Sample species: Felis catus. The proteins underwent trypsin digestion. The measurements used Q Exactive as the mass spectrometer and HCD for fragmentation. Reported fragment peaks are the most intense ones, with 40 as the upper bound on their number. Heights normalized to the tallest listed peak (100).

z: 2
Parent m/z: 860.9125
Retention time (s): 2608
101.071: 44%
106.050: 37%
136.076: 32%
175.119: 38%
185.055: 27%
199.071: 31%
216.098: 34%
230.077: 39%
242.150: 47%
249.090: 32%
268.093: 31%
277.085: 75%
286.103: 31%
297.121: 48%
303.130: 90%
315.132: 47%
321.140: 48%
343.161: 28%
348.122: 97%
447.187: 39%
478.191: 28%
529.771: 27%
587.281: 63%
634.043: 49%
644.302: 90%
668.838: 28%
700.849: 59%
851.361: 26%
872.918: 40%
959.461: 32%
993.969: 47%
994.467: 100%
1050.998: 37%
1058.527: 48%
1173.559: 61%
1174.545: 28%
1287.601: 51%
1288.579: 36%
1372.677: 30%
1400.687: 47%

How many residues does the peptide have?
Residues: 15.

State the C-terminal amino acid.
Serine (S).

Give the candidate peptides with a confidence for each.
1. M(ox)EAVLRENVDNLQSS, very strong

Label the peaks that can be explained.
106.050 y1+, 321.140 y3+, 277.085 b2+, 348.122 b3+, 447.187 b4+, 959.461 b8+, 1058.527 b9+, 529.771 b9++, 1173.559 b10+, 587.281 b10++, 1287.601 b11+, 644.302 b11++, 1400.687 b12+, 700.849 b12++, 303.130 y3-H2O+, 249.090 a2+, 216.098 internal QS, 230.077 internal DN, 242.150 internal LQ, 343.161 internal ENV, 101.071 imm(Q)